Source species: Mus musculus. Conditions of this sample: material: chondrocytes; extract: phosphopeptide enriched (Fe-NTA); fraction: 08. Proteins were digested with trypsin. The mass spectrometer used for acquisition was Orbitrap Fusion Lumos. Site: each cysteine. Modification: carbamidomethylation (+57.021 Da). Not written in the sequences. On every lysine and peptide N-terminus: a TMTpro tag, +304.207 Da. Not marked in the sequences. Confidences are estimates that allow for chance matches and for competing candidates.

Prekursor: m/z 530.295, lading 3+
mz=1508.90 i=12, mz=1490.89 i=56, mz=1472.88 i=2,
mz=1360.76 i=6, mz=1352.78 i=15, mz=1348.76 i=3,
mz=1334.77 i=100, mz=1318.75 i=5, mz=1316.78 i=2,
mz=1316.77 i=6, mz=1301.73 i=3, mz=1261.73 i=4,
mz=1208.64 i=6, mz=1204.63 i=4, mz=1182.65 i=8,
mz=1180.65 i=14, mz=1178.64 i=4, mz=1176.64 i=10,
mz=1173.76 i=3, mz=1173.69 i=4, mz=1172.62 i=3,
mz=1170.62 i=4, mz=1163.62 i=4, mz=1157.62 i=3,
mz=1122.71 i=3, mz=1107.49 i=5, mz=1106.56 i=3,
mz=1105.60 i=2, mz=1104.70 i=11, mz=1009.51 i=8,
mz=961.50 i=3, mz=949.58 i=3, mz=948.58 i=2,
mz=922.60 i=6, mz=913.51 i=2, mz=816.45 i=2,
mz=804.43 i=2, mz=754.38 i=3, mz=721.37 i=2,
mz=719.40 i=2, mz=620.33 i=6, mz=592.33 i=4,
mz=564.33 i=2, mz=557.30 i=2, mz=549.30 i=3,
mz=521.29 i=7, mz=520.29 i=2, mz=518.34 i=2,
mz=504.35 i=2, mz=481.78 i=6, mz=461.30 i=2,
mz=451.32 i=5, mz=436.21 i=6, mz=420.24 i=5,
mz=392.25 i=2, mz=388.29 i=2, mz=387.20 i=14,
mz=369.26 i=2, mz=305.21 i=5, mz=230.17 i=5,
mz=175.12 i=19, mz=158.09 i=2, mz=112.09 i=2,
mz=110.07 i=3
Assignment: KANLS(ph)PDR (prob. 0.90)
Modified residues: phosphorylation on S5; Formula: C53[13C]14H116N15[15N]4O22P; Calculated mass: 1587.8631 Da; Share of listed intensity explained: 15%; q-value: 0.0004; Protein's organism: Mus musculus
Annotation:
mz=1508.90 i=12 ion=?, mz=1490.89 i=56 ion=?, mz=1472.88 i=2 ion=?,
mz=1360.76 i=6 ion=?, mz=1352.78 i=15 ion=?, mz=1348.76 i=3 ion=?,
mz=1334.77 i=100 ion=?, mz=1318.75 i=5 ion=?, mz=1316.78 i=2 ion=b7-H3PO4,
mz=1316.77 i=6 ion=?, mz=1301.73 i=3 ion=?, mz=1261.73 i=4 ion=?,
mz=1208.64 i=6 ion=?, mz=1204.63 i=4 ion=?, mz=1182.65 i=8 ion=?,
mz=1180.65 i=14 ion=?, mz=1178.64 i=4 ion=?, mz=1176.64 i=10 ion=?,
mz=1173.76 i=3 ion=?, mz=1173.69 i=4 ion=?, mz=1172.62 i=3 ion=?,
mz=1170.62 i=4 ion=?, mz=1163.62 i=4 ion=?, mz=1157.62 i=3 ion=?,
mz=1122.71 i=3 ion=?, mz=1107.49 i=5 ion=?, mz=1106.56 i=3 ion=?,
mz=1105.60 i=2 ion=?, mz=1104.70 i=11 ion=b5-H3PO4, mz=1009.51 i=8 ion=?,
mz=961.50 i=3 ion=?, mz=949.58 i=3 ion=?, mz=948.58 i=2 ion=?,
mz=922.60 i=6 ion=b3, mz=913.51 i=2 ion=?, mz=816.45 i=2 ion=?,
mz=804.43 i=2 ion=?, mz=754.38 i=3 ion=y7-H3PO4, mz=721.37 i=2 ion=?,
mz=719.40 i=2 ion=?, mz=620.33 i=6 ion=?, mz=592.33 i=4 ion=?,
mz=564.33 i=2 ion=?, mz=557.30 i=2 ion=?, mz=549.30 i=3 ion=?,
mz=521.29 i=7 ion=?, mz=520.29 i=2 ion=?, mz=518.34 i=2 ion=b4++,
mz=504.35 i=2 ion=?, mz=481.78 i=6 ion=?, mz=461.30 i=2 ion=?,
mz=451.32 i=5 ion=?, mz=436.21 i=6 ion=?, mz=420.24 i=5 ion=?,
mz=392.25 i=2 ion=?, mz=388.29 i=2 ion=?, mz=387.20 i=14 ion=y3,
mz=369.26 i=2 ion=b1++, mz=305.21 i=5 ion=intact tag, mz=230.17 i=5 ion=?,
mz=175.12 i=19 ion=y1, mz=158.09 i=2 ion=y1-NH3, mz=112.09 i=2 ion=imm(R-NH3),
mz=110.07 i=3 ion=?